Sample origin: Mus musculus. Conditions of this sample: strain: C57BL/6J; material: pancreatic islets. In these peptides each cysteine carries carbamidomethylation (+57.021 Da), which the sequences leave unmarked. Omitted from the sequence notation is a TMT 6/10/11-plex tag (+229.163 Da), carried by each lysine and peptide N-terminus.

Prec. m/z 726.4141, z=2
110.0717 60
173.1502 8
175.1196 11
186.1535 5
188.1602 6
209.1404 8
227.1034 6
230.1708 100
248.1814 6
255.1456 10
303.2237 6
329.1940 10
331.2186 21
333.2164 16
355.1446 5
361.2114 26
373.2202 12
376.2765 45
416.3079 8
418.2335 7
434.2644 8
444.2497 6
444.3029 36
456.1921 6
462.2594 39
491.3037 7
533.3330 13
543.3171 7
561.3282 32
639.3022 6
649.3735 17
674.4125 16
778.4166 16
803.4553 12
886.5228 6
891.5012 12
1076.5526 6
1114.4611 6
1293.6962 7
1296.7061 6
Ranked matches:
* MTVIEGTN(deam)K	0.99
Calculated monoisotopic mass: 1450.8107 Da | Mass error: +2.0 ppm | Matched intensity: 59%
Annotated peaks: 376.2765: y1, 491.3037: y2, 649.3735: y4, 778.4166: y5, 891.5012: y6, 361.2114: b1, 462.2594: b2, 561.3282: b3, 674.4125: b4, 803.4553: b5, 1076.5526: b8, 444.2497: b2-H2O, 543.3171: b3-H2O, 333.2164: a1, 434.2644: a2, 533.3330: a3, 230.1708: tag ion